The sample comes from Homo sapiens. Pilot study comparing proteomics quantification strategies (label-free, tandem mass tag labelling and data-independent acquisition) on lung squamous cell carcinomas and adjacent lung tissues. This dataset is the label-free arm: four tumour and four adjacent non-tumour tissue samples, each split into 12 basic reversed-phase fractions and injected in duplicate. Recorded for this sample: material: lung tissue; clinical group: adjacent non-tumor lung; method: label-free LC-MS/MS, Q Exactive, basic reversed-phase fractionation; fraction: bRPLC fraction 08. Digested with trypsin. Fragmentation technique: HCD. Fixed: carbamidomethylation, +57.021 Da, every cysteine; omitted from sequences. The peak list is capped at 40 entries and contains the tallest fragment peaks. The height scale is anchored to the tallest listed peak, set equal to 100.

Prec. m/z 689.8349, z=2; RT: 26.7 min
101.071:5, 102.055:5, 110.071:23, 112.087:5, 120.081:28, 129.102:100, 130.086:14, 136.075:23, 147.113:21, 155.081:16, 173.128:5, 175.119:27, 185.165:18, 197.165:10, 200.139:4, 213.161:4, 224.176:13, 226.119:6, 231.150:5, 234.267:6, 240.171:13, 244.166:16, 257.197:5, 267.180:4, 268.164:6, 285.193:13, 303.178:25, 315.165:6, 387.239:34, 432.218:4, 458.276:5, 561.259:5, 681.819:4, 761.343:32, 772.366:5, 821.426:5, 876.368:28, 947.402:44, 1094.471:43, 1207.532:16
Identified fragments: 175.119 [y1 +R]; 303.178 [y2 +Q]; 432.218 [y3 +E]; 561.259 [y4 +E]; 761.343 [y6 +AE]; 876.368 [y7 +D]; 947.402 [y8 +A]; 1094.471 [y9 +F]; 285.193 [b2 +[Carbamyl]-KL]; 267.180 [b2-H2O]; 268.164 [b2-NH3]; 257.197 [a2]; 101.071 [imm. Q]; 102.055 [imm. E]; 112.087 [imm. R-NH3]; 120.081 [imm. F]
Leading candidate: [Carbamyl]-KLFADAEEEQR (99%)
PTMs: carbamylation on the N-terminus | Calculated mass: 1377.6525 Da | Protein: Vesicle-fusing ATPase (NSF, P46459) | Position in protein: 304-314 | Species: Homo sapiens | Precursor neutral mass: 1377.655 Da | Stretches of unproven order: K1-L2, A6-E7